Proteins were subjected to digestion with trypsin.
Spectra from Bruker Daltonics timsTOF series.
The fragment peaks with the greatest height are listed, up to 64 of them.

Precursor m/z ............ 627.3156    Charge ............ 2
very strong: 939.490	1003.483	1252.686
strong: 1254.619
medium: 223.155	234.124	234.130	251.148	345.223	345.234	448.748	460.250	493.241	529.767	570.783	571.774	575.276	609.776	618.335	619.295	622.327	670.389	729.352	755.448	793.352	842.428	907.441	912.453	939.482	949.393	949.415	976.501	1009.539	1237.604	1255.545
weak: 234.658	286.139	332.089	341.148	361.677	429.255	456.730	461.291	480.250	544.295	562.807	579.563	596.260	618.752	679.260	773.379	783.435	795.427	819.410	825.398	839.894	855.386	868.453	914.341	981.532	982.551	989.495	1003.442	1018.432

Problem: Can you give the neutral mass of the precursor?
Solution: By the relation M = (m/z − 1.00728) × 2, M is 1252.617 Da.

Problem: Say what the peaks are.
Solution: y3 +GLR at 345.223 | y4 +D at 460.250 | y5 +D at 575.276 | y7 +AM[Oxidation] at 793.352 | y9 +PI at 1003.483 | y10++ +H at 570.783 | b2 +IH at 251.148 | b4 +PI at 461.291 | y7-CH4SO at 729.352 | y8-CH4SO at 842.428 | y9-CH4SO at 939.490 | y9-H2O++ at 493.241 | a2 at 223.155 | int(DGL) at 286.139

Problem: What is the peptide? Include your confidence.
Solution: IHPIAM[Oxidation]DDGLR, 0.99

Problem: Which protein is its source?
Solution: Elongation factor Tu (tufA, P0A6N3, Escherichia coli), residues 364 to 374.

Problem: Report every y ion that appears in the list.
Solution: y3, y4, y5, y7, y9 and y10.

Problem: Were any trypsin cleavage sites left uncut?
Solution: No missed cleavages.